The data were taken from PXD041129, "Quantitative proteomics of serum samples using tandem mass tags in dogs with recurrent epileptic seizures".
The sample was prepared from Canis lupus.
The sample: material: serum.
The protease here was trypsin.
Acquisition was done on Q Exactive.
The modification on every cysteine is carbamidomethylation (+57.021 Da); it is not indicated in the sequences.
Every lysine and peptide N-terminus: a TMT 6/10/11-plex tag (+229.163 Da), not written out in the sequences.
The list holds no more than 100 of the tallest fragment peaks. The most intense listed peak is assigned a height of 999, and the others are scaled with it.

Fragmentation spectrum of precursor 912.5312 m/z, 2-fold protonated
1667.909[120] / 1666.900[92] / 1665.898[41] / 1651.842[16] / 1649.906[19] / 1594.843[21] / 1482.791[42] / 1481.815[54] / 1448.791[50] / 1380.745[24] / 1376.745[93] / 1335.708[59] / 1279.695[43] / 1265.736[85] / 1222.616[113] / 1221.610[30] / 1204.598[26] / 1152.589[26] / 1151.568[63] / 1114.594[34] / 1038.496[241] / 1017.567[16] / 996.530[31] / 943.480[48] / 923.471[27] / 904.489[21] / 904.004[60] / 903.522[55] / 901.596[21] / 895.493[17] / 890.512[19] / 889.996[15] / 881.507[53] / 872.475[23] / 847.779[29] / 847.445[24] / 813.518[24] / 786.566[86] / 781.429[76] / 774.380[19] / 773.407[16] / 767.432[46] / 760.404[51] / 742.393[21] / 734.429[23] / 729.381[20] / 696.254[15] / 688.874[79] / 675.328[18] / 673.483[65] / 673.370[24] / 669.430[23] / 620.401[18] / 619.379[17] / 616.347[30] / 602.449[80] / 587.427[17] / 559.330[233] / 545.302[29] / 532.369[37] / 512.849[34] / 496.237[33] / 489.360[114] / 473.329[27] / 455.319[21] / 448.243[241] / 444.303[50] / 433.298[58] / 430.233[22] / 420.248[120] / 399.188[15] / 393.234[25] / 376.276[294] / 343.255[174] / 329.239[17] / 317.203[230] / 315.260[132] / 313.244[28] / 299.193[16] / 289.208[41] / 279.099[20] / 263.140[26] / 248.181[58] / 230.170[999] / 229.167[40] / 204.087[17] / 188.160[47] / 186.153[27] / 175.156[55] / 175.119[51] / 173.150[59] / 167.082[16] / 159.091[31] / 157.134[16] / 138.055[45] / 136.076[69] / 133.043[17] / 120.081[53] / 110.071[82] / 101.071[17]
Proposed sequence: ITDGGSYDIALIK
Match probability: 99%
Other possibilities: none close
Modifications: only the fixed ones | Formula: C77[13C]8H140N16[15N]2O25 | Theoretical neutral mass: 1823.0446 Da | Bond coverage: 12 of 12 | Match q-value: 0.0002 | Source protein: Plasma kallikrein (KLKB1, A0A8C0NP43) | Species: Canis lupus | Observed mass: 1823.048 Da
Peak annotations:
* 136.08 = imm Y
* 230.17 = intact tag
* 315.26 = a1
* 343.26 = b1
* 376.28 = y1
* 444.30 = b2
* 489.36 = y2
* 559.33 = b3
* 602.45 = y3
* 616.35 = b4
* 673.37 = b5
* 673.48 = y4
* 742.39 = b6-H2O
* 760.40 = b6
* 786.57 = y5
* 901.60 = y6
* 903.52 = p-H2O^2
* 904.00 = p-NH3^2
* 923.47 = b7
* 1038.50 = b8
* 1151.57 = b9
* 1204.60 = b10-H2O
* 1222.62 = b10
* 1265.74 = y10
* 1335.71 = b11
* 1380.75 = y11
* 1448.79 = b12
* 1481.82 = y12